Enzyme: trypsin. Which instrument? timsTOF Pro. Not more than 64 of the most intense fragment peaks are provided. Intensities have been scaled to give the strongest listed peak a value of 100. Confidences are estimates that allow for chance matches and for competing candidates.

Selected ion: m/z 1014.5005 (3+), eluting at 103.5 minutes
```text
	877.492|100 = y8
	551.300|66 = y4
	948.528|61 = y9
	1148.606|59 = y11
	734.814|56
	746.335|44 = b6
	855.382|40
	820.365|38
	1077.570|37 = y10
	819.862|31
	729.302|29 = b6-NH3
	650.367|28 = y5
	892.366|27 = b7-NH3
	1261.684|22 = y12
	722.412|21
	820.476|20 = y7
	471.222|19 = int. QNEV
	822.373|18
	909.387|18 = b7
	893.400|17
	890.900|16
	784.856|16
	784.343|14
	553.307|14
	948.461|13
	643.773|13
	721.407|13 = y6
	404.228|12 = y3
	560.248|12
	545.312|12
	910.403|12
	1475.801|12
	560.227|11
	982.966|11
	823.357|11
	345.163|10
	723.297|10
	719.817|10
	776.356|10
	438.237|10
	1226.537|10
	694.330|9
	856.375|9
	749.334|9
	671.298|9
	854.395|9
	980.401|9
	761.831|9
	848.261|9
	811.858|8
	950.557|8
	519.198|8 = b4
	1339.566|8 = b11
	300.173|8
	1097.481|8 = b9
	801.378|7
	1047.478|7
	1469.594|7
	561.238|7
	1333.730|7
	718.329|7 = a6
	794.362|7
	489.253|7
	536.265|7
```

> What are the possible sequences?
WSAC[+71.0371]NIYSTQNEVAAALAEAGVAVFAWK
Probability correct: 99%
Alternative assignments: none

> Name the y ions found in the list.
y3, y4, y5, y6, y7, y8, y9, y10, y11 and y12.

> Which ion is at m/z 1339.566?
m/z 1339.566 corresponds to b11, i.e. the first 11 residues (WSACNIYSTQN), charge 1+.

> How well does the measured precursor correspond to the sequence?
The theoretical m/z is 1014.4990, which gives an error of +1.4 ppm.